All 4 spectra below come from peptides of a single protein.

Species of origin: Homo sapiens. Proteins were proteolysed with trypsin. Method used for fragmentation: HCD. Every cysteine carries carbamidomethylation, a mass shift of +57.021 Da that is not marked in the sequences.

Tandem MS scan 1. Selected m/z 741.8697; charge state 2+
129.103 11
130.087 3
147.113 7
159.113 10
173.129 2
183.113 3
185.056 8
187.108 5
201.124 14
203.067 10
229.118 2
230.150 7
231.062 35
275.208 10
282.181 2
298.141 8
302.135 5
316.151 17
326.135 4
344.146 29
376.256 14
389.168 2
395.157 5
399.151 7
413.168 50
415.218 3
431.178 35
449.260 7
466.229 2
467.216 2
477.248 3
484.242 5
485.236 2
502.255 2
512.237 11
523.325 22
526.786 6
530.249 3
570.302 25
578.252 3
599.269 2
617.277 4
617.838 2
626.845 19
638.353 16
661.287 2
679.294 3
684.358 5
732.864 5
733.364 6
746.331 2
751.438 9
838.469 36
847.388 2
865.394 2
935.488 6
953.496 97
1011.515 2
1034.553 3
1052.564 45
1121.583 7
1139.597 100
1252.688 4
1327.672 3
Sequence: DDISVDSLDFTKK - 99%
Matched peaks: 147.113 = y(1)+; 275.208 = y(2)+; 376.256 = y(3)+; 523.325 = y(4)+; 638.353 = y(5)+; 751.438 = y(6)+; 838.469 = y(7)+; 953.496 = y(8)+; 477.248 = y(8)++; 1052.564 = y(9)+; 526.786 = y(9)++; 1139.597 = y(10)+; 570.302 = y(10)++; 1252.688 = y(11)+; 626.845 = y(11)++; 684.358 = y(12)++; 231.062 = b(2)+; 344.146 = b(3)+; 431.178 = b(4)+; 530.249 = b(5)+; 129.103 = y(1)-H2O+; 130.087 = y(1)-NH3+; 935.488 = y(8)-H2O+; 1034.553 = y(9)-H2O+; 1121.583 = y(10)-H2O+; 617.838 = y(11)-H2O++; 326.135 = b(3)-H2O+; 413.168 = b(4)-H2O+; 512.237 = b(5)-H2O+; 203.067 = a(2)+; 316.151 = a(3)+; 502.255 = a(5)+; 732.864 = precursor-H2O++; 733.364 = precursor-NH3++; 159.113 = int(SV-CO); 173.129 = int(IS-CO); 183.113 = int(IS-H2O); 187.108 = int(SV); 201.124 = int(IS); 229.118 = int(DI); 230.150 = int(TK); 302.135 = int(SVD); 389.168 = int(SVDS); 415.218 = int(DISV)

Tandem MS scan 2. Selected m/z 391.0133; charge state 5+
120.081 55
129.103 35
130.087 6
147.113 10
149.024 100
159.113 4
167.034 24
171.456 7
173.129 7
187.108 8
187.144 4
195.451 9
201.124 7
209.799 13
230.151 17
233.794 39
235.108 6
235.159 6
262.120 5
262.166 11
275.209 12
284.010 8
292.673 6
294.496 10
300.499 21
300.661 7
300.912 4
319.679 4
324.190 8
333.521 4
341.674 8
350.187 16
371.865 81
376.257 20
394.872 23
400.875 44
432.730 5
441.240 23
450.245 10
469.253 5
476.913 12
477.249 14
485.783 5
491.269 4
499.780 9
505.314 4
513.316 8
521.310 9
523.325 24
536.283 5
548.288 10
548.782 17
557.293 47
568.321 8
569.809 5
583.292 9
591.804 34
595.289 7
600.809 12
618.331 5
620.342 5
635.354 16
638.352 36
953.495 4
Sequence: RRRDDISVDSLDFTKK - 99%
Matched peaks: 147.113 = y(1)+; 275.209 = y(2)+; 376.257 = y(3)+; 523.325 = y(4)+; 262.166 = y(4)++; 638.352 = y(5)+; 319.679 = y(5)++; 953.495 = y(8)+; 477.249 = y(8)++; 235.159 = b(3)++; 292.673 = b(4)++; 195.451 = b(4)+++; 350.187 = b(5)++; 233.794 = b(5)+++; 450.245 = b(7)++; 300.499 = b(7)+++; 499.780 = b(8)++; 333.521 = b(8)+++; 557.293 = b(9)++; 371.865 = b(9)+++; 600.809 = b(10)++; 400.875 = b(10)+++; 476.913 = b(12)+++; 129.103 = y(1)-H2O+; 130.087 = y(1)-NH3+; 505.314 = y(4)-H2O+; 620.342 = y(5)-H2O+; 618.331 = y(11)-NH3++; 341.674 = b(5)-NH3++; 441.240 = b(7)-H2O++; 491.269 = b(8)-NH3++; 548.288 = b(9)-H2O++; 548.782 = b(9)-NH3++; 591.804 = b(10)-H2O++; 159.113 = int(SV-CO); 173.129 = int(IS-CO); 187.108 = int(SV); 201.124 = int(IS); 230.151 = int(TK); 120.081 = F immonium

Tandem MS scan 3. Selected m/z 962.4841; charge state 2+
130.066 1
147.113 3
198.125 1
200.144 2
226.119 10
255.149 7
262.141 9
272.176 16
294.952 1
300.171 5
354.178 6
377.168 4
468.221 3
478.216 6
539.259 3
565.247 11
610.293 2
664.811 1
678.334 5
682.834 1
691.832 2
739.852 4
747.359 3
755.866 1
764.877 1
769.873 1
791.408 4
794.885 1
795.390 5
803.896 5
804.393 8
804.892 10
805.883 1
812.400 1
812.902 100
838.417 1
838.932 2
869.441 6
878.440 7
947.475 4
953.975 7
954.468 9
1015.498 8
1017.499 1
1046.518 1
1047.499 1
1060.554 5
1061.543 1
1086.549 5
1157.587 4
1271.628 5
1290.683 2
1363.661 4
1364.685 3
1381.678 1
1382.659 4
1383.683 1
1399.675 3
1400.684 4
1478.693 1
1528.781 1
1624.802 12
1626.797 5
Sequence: WLPQQNAAHSLLSTN[Deamidated]DK - 99%
Matched peaks: 147.113 = y(1)+; 262.141 = y(2)+; 377.168 = y(3)+; 478.216 = y(4)+; 565.247 = y(5)+; 678.334 = y(6)+; 791.408 = y(7)+; 878.440 = y(8)+; 1015.498 = y(9)+; 1086.549 = y(10)+; 1157.587 = y(11)+; 1271.628 = y(12)+; 1399.675 = y(13)+; 1624.802 = y(15)+; 812.902 = y(15)++; 869.441 = y(16)++; 300.171 = b(2)+; 838.417 = b(7)+; 1046.518 = b(9)+; 1381.678 = y(13)-H2O+; 1382.659 = y(13)-NH3+; 691.832 = y(13)-NH3++; 755.866 = y(14)-NH3++; 803.896 = y(15)-H2O++; 804.393 = y(15)-NH3++; 272.176 = a(2)+; 953.975 = precursor-NH3++; 198.125 = int(PQ-CO); 226.119 = int(PQ); 354.178 = int(PQQ); 468.221 = int(PQQN); 539.259 = int(PQQNA); 610.293 = int(PQQNAA); 804.892 = y(15)-NH3++ isotope; 1400.684 = y(13)+ isotope

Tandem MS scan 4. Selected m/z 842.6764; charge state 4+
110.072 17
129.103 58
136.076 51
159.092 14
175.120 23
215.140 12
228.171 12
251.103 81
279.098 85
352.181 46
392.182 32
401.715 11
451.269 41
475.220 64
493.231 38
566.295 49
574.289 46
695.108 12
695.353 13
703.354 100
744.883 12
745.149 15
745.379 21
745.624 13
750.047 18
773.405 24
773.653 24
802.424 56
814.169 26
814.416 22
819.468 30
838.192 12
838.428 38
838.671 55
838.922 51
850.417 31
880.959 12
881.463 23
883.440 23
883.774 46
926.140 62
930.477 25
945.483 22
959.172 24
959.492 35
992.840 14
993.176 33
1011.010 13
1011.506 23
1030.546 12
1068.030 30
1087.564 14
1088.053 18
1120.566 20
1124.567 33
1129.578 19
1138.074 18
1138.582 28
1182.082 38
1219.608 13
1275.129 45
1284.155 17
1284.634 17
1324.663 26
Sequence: DYLTVKVWDLNMEARPIETYQVHDYLR - 99%
Matched peaks: 175.120 = y(1)+; 451.269 = y(3)+; 566.295 = y(4)+; 703.354 = y(5)+; 352.181 = y(5)++; 802.424 = y(6)+; 401.715 = y(6)++; 930.477 = y(7)+; 880.959 = y(14)++; 945.483 = y(15)++; 1011.010 = y(16)++; 1068.030 = y(17)++; 1124.567 = y(18)++; 750.047 = y(18)+++; 1182.082 = y(19)++; 1275.129 = y(20)++; 850.417 = y(20)+++; 1324.663 = y(21)++; 883.440 = y(21)+++; 926.140 = y(22)+++; 959.172 = y(23)+++; 992.840 = y(24)+++; 744.883 = y(24)++++; 1030.546 = y(25)+++; 279.098 = b(2)+; 392.182 = b(3)+; 493.231 = b(4)+; 819.468 = b(7)+; 1120.566 = b(9)+; 1087.564 = b(18)++; 1138.074 = b(19)++; 1219.608 = b(20)++; 475.220 = b(4)-H2O+; 574.289 = b(5)-H2O+; 1129.578 = b(19)-NH3++; 251.103 = a(2)+; 838.428 = precursor-NH3++++; 215.140 = int(LT); 228.171 = int(VK); 110.072 = H immonium; 136.076 = Y immonium; 159.092 = W immonium; 838.671 = precursor-NH3++++ isotope; 838.922 = precursor-NH3++++ 2nd isotope; 881.463 = y(14)++ isotope; 883.774 = y(21)+++ isotope; 993.176 = y(24)+++ isotope; 1011.506 = y(16)++ isotope; 1138.582 = b(19)++ isotope

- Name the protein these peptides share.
  Serine/threonine-protein phosphatase 2A 55 kDa regulatory subunit B gamma isoform (PPP2R2C, Q9Y2T4).

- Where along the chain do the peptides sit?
  WLPQQNAAHSLLSTNDK (97-113), DYLTVKVWDLNMEARPIETYQVHDYLR (300-326), RRRDDISVDSLDFTKK (399-414), DDISVDSLDFTKK (402-414).

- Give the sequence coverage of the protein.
  60 of 447 residues, which is 13%.